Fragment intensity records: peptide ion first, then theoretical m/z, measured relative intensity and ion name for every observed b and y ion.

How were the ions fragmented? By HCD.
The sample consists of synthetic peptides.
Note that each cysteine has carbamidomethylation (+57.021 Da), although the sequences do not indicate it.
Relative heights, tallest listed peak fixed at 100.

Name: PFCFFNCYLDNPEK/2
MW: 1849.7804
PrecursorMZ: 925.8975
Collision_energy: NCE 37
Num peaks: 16
147.113 22 y1
245.128 66 b2
276.155 17 y2
373.208 100 y3
405.159 82 b3
487.251 35 y4
552.228 27 b4
602.278 26 y5
699.296 13 b5
715.362 18 y6
813.339 11 b6
878.425 15 y7
1038.456 9 y8
1152.499 11 y9
1299.567 9 y10
1446.636 3 y11

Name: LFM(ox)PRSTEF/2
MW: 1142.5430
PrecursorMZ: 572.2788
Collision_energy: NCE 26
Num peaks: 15
166.086 30 y1
261.160 39 b2
408.195 23 b3
425.218 1 b7++
442.203 22 y7++
489.739 21 b8++
515.737 22 y8++
639.310 1 y5
661.349 2 b5
736.362 100 y6
748.381 1 b6
849.429 7 b7
883.398 69 y7
978.471 20 b8
1030.466 11 y8

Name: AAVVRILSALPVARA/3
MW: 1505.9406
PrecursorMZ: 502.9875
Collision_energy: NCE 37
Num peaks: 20
143.081 7 b2
242.150 3 b3
246.156 2 y2
257.161 25 y5++
317.193 11 y3
416.262 19 y4
497.319 5 b5
513.314 100 y5
583.872 2 y11++
610.404 4 b6
626.398 4 y6
633.406 8 y12++
682.940 18 y13++
697.436 2 y7
718.459 3 y14++
723.488 2 b7
784.468 5 y8
810.520 10 b8
881.557 34 b9
994.641 5 b10

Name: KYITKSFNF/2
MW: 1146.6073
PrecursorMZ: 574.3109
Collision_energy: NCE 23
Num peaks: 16
166.086 16 y1
280.129 13 y2
292.166 22 b2
405.250 19 b3
427.198 2 y3
491.771 25 b8++
506.297 13 b4
510.263 2 y8++
514.230 5 y4
634.392 9 b5
642.325 9 y5
721.424 3 b6
743.372 36 y6
856.456 69 y7
868.493 10 b7
1019.520 100 y8

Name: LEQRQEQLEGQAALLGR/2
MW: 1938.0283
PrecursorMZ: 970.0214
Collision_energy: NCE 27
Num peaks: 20
175.119 5 y1
232.140 4 y2
345.224 2 y3
458.309 4 y4
527.294 5 b4
600.383 2 y6
705.852 5 b12++
741.371 6 b13++
784.395 9 b6
784.929 2 y14++
785.463 22 y8
848.958 100 y15++
913.479 2 y16++
914.505 5 y9
1025.537 2 b8
1027.589 5 y10
1154.580 16 b9
1284.691 4 y12
1412.749 5 y13
1764.924 4 b16

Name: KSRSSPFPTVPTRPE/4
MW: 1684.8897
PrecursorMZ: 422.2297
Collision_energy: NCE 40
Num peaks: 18
148.060 2 y1
216.134 2 b2
245.113 19 y2
273.653 3 b5++
300.161 33 y5++
322.180 16 b6++
372.235 1 b3
395.714 35 b7++
401.214 6 y3
444.240 8 b8++
481.269 3 b13+++
494.764 3 b9++
502.262 41 y4
546.299 4 b5
599.315 100 y5
643.352 4 b6
698.383 3 y6
790.421 27 b7

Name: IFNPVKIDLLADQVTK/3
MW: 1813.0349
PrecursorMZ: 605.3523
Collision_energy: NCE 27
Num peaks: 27
147.113 8 y1
248.160 6 y2
261.160 41 b2
331.179 3 y6++
347.229 2 y3
375.203 13 b3
387.721 5 y7++
444.263 1 y8++
464.269 3 b8++
475.287 6 y4
520.811 4 b9++
571.324 3 b5
590.314 15 y5
622.366 11 y11++
661.352 43 y6
671.901 5 y12++
699.419 1 b6
720.427 68 y13++
774.436 19 y7
777.448 100 y14++
850.983 33 y15++
887.520 7 y8
927.530 6 b8
1002.547 11 y9
1040.614 12 b9
1115.631 10 y10
1243.726 5 y11

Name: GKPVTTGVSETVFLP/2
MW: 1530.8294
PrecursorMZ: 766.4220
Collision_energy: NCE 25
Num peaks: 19
116.071 100 y1
186.124 47 b2
229.155 58 y2
376.223 4 y3
382.245 10 b4
483.293 7 b5
529.280 7 b11++
578.814 19 b12++
584.340 4 b6
641.362 10 b7
652.348 44 b13++
708.890 45 b14++
740.430 18 b8
827.462 4 b9
956.505 5 b10
1057.552 7 b11
1156.621 37 b12
1303.689 65 b13
1416.773 51 b14

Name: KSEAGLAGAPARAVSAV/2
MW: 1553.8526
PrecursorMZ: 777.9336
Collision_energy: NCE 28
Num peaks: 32
118.086 2 y1
189.123 3 y2
216.134 13 b2
276.155 3 y3
345.177 16 b3
375.224 1 y4
416.214 19 b4
473.235 12 b5
555.307 5 b12++
586.320 50 b6
590.825 9 b13++
602.362 4 y6
640.359 60 b14++
657.357 51 b7
670.370 2 y15++
673.399 1 y7
683.875 33 b15++
713.886 4 y16++
714.378 13 b8
719.394 53 b16++
770.452 97 y8
785.415 46 b9
841.489 19 y9
898.510 100 y10
953.505 2 b11
969.548 94 y11
1082.632 17 y12
1139.653 35 y13
1210.690 21 y14
1279.712 2 b14
1339.733 8 y15
1426.765 10 y16

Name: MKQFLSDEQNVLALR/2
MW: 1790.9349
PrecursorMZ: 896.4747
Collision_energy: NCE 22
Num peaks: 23
175.119 24 y1
260.143 35 b2
288.203 24 y2
359.240 36 y3
388.201 34 b3
472.324 28 y4
535.270 21 b4
648.354 46 b5
685.436 12 y6
735.386 16 b6
766.907 23 y13++
813.494 13 y7
830.954 16 y14++
850.413 25 b7
942.537 28 y8
1057.564 27 y9
1144.596 100 y10
1257.680 43 y11
1320.625 16 b11
1404.748 44 y12
1433.709 19 b12
1532.807 23 y13
1617.830 12 b14

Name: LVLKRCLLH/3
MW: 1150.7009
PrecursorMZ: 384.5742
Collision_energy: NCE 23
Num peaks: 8
156.077 19 y1
213.160 10 b2
349.692 2 y5++
413.739 8 y6++
470.281 100 y7++
498.823 2 b8++
519.816 43 y8++
883.555 5 b7

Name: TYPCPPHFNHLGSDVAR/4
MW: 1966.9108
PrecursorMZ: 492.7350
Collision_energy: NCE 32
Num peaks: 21
175.119 14 y1
246.156 1 y2
265.118 7 b2
345.224 10 y3
427.728 2 y8++
450.562 2 y12+++
482.913 12 y13+++
536.256 100 y14+++
547.283 4 y5
558.283 2 y10++
568.607 8 y15+++
604.305 25 y6
626.813 20 y11++
675.339 18 y12++
717.389 10 y7
723.865 71 y13++
803.881 4 y14++
854.448 4 y8
968.491 5 y9
1115.559 4 y10
1252.618 2 y11

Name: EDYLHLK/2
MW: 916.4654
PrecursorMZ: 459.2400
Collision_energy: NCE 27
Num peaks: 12
147.113 53 y1
245.077 19 b2
260.197 55 y2
337.205 41 y5++
394.719 19 y6++
397.256 100 y3
408.140 4 b3
510.340 60 y4
658.283 16 b5
673.403 50 y5
771.367 12 b6
788.430 31 y6

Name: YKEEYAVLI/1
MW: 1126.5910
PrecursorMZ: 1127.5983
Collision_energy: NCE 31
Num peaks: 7
292.166 33 b2
421.208 20 b3
550.251 32 b4
713.314 26 b5
784.351 58 b6
883.420 100 b7
996.504 40 b8